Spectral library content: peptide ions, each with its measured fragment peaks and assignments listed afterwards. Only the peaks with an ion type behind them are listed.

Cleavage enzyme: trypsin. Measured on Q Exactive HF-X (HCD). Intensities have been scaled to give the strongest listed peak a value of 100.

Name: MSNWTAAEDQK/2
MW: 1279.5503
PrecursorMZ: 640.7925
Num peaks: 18
104.055 52 M immonium
129.104 22 y1-H2O
147.115 19 y1
159.094 17 W immonium
191.087 26 a2
219.083 25 b2
257.165 12 y2-H2O
258.149 23 y2-NH3
275.175 34 y2
315.113 17 b3-H2O
333.127 33 b3
590.285 36 y5
632.279 15 precursor-NH3(2+)
661.323 70 y6
762.373 100 y7
948.453 36 y8
1062.500 17 y9
1149.534 18 y10
Confidence: 0.99

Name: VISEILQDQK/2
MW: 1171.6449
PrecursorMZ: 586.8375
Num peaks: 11
129.104 7 y1-H2O
130.088 3 y1-NH3
147.115 6 y1
185.167 100 a2
213.162 28 b2
275.175 2 y2
330.170 2 internal-ISE
390.202 1 y3
518.265 2 y4
631.349 4 y5
744.434 3 y6
Confidence: 0.99

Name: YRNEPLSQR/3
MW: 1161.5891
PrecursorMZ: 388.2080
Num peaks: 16
102.056 4 E immonium
136.077 100 Y immonium
175.121 7 y1
282.135 3 b4(2+)
300.680 3 y5(2+)
320.175 3 b2
322.150 3 b5-NH3(2+)
330.663 13 b5(2+)
390.215 33 y3
413.716 3 y7-NH3(2+)
434.222 7 b3
503.298 10 y4
535.265 4 a4
563.263 14 b4
600.355 5 y5
660.317 5 b5
Confidence: 0.99

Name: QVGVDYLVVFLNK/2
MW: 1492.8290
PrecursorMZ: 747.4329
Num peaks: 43
101.072 8 a1
120.082 17 F immonium
129.104 50 y1-H2O
130.089 5 y1-NH3
136.078 6 Y immonium
147.115 12 y1
157.099 8 internal-VG
185.167 27 internal-LV-CO
199.147 6 internal-VV
200.142 100 a2
210.126 18 b2-H2O
211.110 14 b2-NH3
213.162 13 internal-LV
228.137 38 b2
244.132 11 y2-NH3
261.159 47 y2
267.148 10 b3-H2O
268.132 6 b3-NH3
272.127 26 internal-GVD
285.159 17 b3
366.217 9 b4-H2O
367.202 17 b4-NH3
374.244 24 y3
384.226 5 b4
392.186 9 internal-DYL
481.246 17 b5-H2O
482.231 37 b5-NH3
491.256 13 internal-VDYL
521.314 52 y4
620.385 35 y5
645.295 14 b6-NH3
719.455 31 y6
738.426 40 precursor-H2O(2+)
738.927 41 precursor-H2O(2+) isotope
757.401 7 b7-H2O
758.384 9 b7-NH3
832.542 21 y7
856.466 12 b8-H2O
955.534 14 b9-H2O
995.603 19 y8
1102.609 8 b10-H2O
1110.634 36 y9
1266.727 32 y11
Confidence: 0.99

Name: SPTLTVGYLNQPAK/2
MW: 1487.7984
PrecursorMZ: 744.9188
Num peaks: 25
101.073 9 Q immonium
129.104 16 y1-H2O
130.088 9 y1-NH3
136.077 14 Y immonium
147.115 27 y1
157.099 20 a2
185.095 21 b2
201.126 100 y2-NH3
268.132 30 b3-H2O
286.143 29 b3
315.207 37 y3
371.233 12 a4
381.217 18 b4-H2O
399.230 17 b4
482.267 24 b5-H2O
500.281 13 b5
557.317 12 y5
581.342 13 b6-H2O
670.399 13 y6
833.471 12 y7
890.484 79 y8
989.555 44 y9
1090.604 50 y10
1203.693 14 y11
1304.741 11 y12
Confidence: 0.99

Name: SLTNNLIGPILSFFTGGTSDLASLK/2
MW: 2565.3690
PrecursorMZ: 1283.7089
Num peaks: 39
201.125 7 b2
216.101 8 internal-TN
229.096 11 internal-NN
260.200 7 y2
330.145 17 internal-TNN
341.223 7 internal-NLI
342.181 20 internal-NNL
347.233 21 y3
398.207 11 b4-H2O
418.271 15 y4
443.231 27 internal-LTNN
512.251 26 b5-H2O
513.237 36 b5-NH3
530.263 27 b5
531.356 15 y5
590.300 7 y12-NH3(2+)
615.355 19 a6
625.339 65 b6-H2O
626.324 72 b6-NH3
643.349 81 b6
646.387 7 y6
728.441 9 a7
733.417 12 y7
738.424 22 b7-H2O
739.410 33 b7-NH3
756.434 26 b7
795.446 8 b8-H2O
796.431 15 b8-NH3
813.458 10 b8
891.490 13 y9
948.511 33 y10
1049.560 30 y11
1196.632 30 y12
1343.702 23 y13
1430.734 50 y14
1543.822 30 y15
1753.962 43 y17
1810.988 100 y18
1924.073 20 y19
Confidence: 0.99